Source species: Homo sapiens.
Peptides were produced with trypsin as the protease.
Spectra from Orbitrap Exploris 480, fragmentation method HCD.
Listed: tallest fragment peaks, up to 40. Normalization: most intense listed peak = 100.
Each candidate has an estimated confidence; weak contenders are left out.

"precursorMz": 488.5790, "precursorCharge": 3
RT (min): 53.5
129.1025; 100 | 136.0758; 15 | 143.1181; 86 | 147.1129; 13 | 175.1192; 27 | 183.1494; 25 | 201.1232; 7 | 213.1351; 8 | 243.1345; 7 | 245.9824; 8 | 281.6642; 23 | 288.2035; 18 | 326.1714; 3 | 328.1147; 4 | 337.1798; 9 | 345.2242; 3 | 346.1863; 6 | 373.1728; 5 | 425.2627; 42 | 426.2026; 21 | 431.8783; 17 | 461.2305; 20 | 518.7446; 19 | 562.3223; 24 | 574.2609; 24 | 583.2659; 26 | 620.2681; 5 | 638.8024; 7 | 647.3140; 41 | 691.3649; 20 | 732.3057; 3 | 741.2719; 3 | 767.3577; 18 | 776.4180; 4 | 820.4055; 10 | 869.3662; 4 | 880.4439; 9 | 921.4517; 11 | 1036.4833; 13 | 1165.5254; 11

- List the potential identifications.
  GIKEDTEEHHLR
Probability correct: 0.99

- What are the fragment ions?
  y1 175.12, y2 288.20, y3 425.26, y3++ 213.14, y4 562.32, y4++ 281.66, y5 691.36, y5++ 346.19, y6 820.41, y7 921.45, y7++ 461.23, y8 1036.48, y8++ 518.74, y9 1165.53, y9++ 583.27, y10++ 647.31, y10+++ 431.88, y5-H2O++ 337.18, y9-H2O++ 574.26, y10-NH3++ 638.80, a2 143.12, internal-KED 373.17